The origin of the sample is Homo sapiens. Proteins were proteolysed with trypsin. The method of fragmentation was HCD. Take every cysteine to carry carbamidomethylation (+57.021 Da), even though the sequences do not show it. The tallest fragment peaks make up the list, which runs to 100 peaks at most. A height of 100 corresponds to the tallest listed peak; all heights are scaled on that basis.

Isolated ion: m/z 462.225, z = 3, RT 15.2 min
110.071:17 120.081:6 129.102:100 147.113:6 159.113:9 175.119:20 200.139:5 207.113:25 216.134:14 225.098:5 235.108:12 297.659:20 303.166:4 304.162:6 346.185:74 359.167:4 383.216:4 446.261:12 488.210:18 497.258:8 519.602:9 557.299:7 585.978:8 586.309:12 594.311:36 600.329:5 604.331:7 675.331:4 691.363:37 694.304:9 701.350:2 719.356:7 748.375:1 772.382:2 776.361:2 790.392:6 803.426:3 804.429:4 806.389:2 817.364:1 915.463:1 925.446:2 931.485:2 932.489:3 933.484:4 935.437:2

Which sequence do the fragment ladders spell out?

Since the precursor at m/z 462.225 has charge 3+, its neutral mass is 1383.653 Da.

Here is the y series, read from the C-terminus and starting from water plus a proton (19.018):
y1 175.119: +156.101 = R
y3 383.216: +208.097 = maybe A + H; order not shown
y4 497.258: +114.042 = N
y5 594.311: +97.053 = P
y6 691.363: +97.052 = P
y7 806.389: +115.026 = D
y8 935.437: +129.048 = E
The gap from the last y ion to the whole peptide (MH+) is 449.22, which corresponds to an unassigned stretch

For the b series, read from the N-terminus and start from a proton (1.007):
b2 216.134: +215.127 = maybe K + S; order not shown
b3 303.166: +87.032 = S
b 694.304: +391.138 = an unassigned stretch

Across the two ladders, b 303.166 to the complement of y 935.437: 147.06 = F

From these steps alone: [gap 215.127]SFEDPPN[gap 208.097]R.

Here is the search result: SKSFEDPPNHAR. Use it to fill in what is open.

- SK: calculated 215.127, observed 215.127
- HA: calculated 208.096, observed 208.097
Whole peptide: calculated 1383.653 Da, measured 1383.653.

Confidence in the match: 99%
Assigned peaks:
m/z 175.119: y1
m/z 383.216: y3
m/z 497.258: y4
m/z 594.311: y5
m/z 297.659: y5++
m/z 691.363: y6
m/z 346.185: y6++
m/z 806.389: y7
m/z 935.437: y8
m/z 216.134: b2
m/z 303.166: b3
m/z 694.304: b6
m/z 207.113: internal SF-CO
m/z 235.108: internal SF
m/z 110.071: imm H
m/z 120.081: imm F